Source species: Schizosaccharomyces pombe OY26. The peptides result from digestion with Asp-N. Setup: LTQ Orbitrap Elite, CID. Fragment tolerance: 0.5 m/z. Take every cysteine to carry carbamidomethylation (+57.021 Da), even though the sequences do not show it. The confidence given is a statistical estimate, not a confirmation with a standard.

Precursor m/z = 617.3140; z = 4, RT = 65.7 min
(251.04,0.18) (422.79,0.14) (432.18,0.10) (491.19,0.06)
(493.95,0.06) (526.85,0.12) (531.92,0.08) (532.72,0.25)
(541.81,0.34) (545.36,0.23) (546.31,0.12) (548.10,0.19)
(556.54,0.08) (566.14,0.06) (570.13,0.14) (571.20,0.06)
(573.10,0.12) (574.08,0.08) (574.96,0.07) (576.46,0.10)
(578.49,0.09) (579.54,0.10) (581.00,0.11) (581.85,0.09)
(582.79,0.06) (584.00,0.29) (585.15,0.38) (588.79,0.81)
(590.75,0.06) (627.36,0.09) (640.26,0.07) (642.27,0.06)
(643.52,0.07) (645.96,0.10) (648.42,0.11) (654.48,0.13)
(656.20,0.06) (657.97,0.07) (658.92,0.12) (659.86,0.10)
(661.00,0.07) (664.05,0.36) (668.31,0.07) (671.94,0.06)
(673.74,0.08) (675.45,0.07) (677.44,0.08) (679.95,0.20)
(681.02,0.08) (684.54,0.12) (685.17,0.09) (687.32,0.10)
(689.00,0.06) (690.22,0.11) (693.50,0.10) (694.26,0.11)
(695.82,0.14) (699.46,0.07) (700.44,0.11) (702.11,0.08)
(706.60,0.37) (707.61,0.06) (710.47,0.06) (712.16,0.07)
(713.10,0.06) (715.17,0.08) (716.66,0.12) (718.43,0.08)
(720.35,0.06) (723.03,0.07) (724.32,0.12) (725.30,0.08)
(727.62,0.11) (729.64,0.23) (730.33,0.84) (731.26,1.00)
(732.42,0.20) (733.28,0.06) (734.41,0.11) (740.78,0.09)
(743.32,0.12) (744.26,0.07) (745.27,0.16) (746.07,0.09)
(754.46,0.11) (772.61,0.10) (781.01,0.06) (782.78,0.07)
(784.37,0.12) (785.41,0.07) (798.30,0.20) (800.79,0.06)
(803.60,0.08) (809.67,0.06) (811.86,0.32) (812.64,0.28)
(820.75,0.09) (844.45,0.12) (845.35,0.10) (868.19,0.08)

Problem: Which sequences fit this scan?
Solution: DYAKRLTEYCGGAHIWLKRE
How sure: confident, 99%
Next best: none found

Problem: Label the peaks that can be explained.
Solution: 251.04: a(2) | 432.18: y(3) | 541.81: b(14)+++ | 545.36: y(4) | 584.00: y(10)++ | 664.05: y(11)++ | 706.60: y(17)+++ | 730.33: y(18)+++ or b(6)-NH3 | 731.26: y(5) | 732.42: y(5) isotope | 743.32: b(13)++ | 745.27: y(12)++ | 811.86: b(14)++ | 844.45: y(6)

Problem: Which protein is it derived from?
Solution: Tryptophan synthase (trp2, O13831), residues 353 to 372.